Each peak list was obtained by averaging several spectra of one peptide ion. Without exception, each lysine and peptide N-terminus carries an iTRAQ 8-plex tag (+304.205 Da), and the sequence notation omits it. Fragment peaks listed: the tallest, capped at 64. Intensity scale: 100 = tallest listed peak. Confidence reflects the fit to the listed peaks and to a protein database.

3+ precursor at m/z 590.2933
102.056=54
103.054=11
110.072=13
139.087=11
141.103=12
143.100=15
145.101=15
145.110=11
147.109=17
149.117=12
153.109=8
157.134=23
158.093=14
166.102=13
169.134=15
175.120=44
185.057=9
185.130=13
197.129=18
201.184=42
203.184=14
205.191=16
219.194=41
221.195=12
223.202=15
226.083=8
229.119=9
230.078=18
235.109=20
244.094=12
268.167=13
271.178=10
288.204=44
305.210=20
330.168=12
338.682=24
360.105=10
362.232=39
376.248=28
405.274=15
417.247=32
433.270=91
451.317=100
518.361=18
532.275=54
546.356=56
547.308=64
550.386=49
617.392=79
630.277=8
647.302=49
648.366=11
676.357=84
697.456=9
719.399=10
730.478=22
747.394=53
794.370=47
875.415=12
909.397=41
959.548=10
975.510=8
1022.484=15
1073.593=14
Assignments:
| m/z | ion |
|---|---|
| 175.120 | y1 |
| 288.204 | y2 |
| 417.247 | y3 |
| 532.275 | y4 |
| 647.302 | y5 |
| 794.370 | y6 |
| 909.397 | y7 |
| 1022.484 | y8 |
| 362.232 | b1 |
| 433.270 | b2 |
| 676.357 | b4 |
| 747.394 | b5 |
| 975.510 | b7 |
| 158.093 | y1-NH3 |
| 271.178 | y2-NH3 |
| 630.277 | y5-NH3 |
| 405.274 | a2 |
| 648.366 | a4 |
| 719.399 | a5 |
| 157.134 | AI-CO internal |
| 185.130 | AI internal |
| 226.083 | NE-H2O internal |
| 229.119 | ID internal |
| 244.094 | NE internal |
| 360.105 | N[+0.9840]DE internal |
| 102.056 | imm. E |
| 305.210 | whole tag |
Ranking: {"GANEAIDFN[+0.9840]DELR": "very strong"}
Modified residues: deamidation on N9
Elemental formula: C68[13C]7H117N20[15N]O28
Theoretical neutral mass: 1767.8582 Da
Matched intensity: 49%
From protein: Lysine--tRNA ligase, heat inducible (lysU, P0A8N5)
Taxon: Escherichia coli

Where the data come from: Sample from Escherichia coli. The method of fragmentation was HCD.